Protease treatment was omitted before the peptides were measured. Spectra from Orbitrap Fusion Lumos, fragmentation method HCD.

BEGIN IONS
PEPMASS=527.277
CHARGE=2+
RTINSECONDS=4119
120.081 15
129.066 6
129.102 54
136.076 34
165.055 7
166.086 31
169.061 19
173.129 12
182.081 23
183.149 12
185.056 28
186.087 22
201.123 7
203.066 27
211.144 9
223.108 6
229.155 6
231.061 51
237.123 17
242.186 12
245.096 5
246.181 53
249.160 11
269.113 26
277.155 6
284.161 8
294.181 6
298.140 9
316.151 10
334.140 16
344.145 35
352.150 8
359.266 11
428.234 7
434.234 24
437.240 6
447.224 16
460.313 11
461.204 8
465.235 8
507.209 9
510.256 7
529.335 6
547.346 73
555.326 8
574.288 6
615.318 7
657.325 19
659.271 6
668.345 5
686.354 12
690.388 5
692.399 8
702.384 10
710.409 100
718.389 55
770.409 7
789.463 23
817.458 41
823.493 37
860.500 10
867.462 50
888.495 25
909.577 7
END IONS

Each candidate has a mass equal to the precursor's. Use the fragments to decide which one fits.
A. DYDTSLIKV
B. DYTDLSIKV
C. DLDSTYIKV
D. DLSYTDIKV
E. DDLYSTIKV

Option E, DDLYSTIKV. Matched b and y ions by option: 2 for A, 2 for B, 4 for C, 3 for D and 9 for E.

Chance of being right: 99%
Peaks accounted for:
136.076,imm Y
203.066,a2
229.155,y2-NH3
231.061,b2
246.181,y2
316.151,a3
334.140,YST-H2O internal
344.145,b3
352.150,YST internal
359.266,y3
460.313,y4
465.235,LYST internal
507.209,b4
529.335,y5-H2O
547.346,y5
692.399,y6-H2O
710.409,y6
823.493,y7